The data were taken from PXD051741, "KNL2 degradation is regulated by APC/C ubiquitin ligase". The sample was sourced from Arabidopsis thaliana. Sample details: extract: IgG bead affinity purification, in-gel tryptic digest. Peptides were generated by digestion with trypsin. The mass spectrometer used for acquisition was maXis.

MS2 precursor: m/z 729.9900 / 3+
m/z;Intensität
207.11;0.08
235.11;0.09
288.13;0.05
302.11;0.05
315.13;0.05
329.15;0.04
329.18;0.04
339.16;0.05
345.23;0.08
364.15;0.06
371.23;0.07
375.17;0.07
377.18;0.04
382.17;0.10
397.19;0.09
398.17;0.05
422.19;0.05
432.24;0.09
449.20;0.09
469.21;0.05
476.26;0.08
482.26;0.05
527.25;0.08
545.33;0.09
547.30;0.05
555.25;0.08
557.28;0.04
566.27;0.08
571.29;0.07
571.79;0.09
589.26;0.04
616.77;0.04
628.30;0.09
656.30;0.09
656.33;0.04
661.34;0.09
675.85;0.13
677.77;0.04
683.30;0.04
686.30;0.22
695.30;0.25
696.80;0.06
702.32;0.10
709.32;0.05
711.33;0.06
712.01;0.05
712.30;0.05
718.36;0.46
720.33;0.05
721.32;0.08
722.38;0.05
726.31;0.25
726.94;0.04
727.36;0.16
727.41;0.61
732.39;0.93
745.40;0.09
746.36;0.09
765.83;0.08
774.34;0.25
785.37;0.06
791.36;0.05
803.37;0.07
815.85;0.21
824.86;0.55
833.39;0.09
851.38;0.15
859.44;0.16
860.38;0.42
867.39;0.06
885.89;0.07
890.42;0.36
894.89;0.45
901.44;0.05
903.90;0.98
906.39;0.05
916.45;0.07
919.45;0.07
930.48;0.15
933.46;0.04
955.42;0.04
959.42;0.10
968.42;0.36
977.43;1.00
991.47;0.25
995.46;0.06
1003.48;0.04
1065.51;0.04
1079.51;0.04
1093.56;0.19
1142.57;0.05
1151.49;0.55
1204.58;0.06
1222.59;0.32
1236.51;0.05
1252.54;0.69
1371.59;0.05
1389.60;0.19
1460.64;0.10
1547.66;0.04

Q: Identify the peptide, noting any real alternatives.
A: AYFSATSAHTC[Carbamidomethyl]TGDGNAMVAR
Confidence: firm, 99%

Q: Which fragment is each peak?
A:
  977.43 y19(2+)
  903.90 y18(2+)
  1252.54 y12
  1151.49 y11
  824.86 y16(2+)
  718.36 y7
  894.89 y18-H2O(2+)
  860.38 y17(2+)
  890.42 y9
  968.42 y19-H2O(2+)
  774.34 y15(2+)
  991.47 y10
  695.30 y13(2+)
  686.30 y13-H2O(2+)
  815.85 y16-H2O(2+)
  1389.60 y13
  851.38 y17-H2O(2+)
  1460.64 y14
  382.17 b3
  235.11 b2
  833.39 y8
  661.34 y6
  397.19 int. TSAH
  345.23 y3
  765.83 y15-NH3(2+)
  476.26 y4
  207.11 a2
  1371.59 y13-H2O
  398.17 int. YFS
  469.21 b4
  547.30 y5
  1547.66 y15

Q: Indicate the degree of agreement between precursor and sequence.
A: The error is +0.4 ppm, given a calculated m/z of 729.9897.

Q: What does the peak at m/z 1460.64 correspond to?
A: It is y14 at m/z 1460.64: the last 14 residues (AHTCTGDGNAMVAR), charge 1+.

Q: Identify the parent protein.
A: Succinate dehydrogenase [ubiquinone] flavoprotein subunit 1, mitochondrial (SDH1-1, O82663), residues 251 to 271; the same sequence is also encoded elsewhere (other genes: 3).

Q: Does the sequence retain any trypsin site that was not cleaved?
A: None were missed.